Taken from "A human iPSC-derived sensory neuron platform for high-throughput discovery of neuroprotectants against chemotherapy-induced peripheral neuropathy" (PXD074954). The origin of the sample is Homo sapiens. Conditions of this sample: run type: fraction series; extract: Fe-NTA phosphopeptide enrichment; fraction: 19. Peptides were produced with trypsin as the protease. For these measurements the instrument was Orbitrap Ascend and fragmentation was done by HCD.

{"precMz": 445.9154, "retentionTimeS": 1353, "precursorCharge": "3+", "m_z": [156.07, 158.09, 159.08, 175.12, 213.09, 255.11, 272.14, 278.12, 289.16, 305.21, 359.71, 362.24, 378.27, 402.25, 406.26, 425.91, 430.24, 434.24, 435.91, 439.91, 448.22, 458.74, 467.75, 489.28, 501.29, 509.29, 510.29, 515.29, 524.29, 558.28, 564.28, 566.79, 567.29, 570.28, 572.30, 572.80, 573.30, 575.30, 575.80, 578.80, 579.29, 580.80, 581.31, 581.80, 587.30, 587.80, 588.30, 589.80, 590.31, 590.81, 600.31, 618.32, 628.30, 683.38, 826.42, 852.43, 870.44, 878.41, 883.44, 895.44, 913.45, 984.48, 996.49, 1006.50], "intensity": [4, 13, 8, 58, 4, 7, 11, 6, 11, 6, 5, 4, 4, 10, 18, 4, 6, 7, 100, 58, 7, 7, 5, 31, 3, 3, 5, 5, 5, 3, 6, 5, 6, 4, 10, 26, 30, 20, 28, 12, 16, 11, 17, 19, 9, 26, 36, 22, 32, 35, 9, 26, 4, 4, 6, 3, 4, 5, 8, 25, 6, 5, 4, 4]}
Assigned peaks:
  158.09 y(1)-NH3
  175.12 y(1)
  272.14 y(2)-NH3
  289.16 y(2)
  305.21 whole tag
  359.71 b(4)(2+)
  378.27 a(1)
  402.25 y(3)
  406.26 b(1)
  439.91 p-H2O(3+)
  458.74 b(6)-H2O(2+)
  467.75 b(6)(2+)
  489.28 y(4)
  515.29 b(7)-H2O(2+)
  524.29 b(7)(2+)
  572.80 b(8)-NH3(2+)
  573.30 b(8)-NH3(2+) M+1
  581.31 b(8)(2+)
  600.31 y(5)-H2O
  618.32 y(5)
  826.42 y(7)-NH3
  913.45 y(8)-NH3
Assignment: (tmtpro)-TSS(-h2o)RESLNR
Chance of being right: 80%
Not ruled out: (tmtpro)-TS(-h2o)SRESLNR [10%]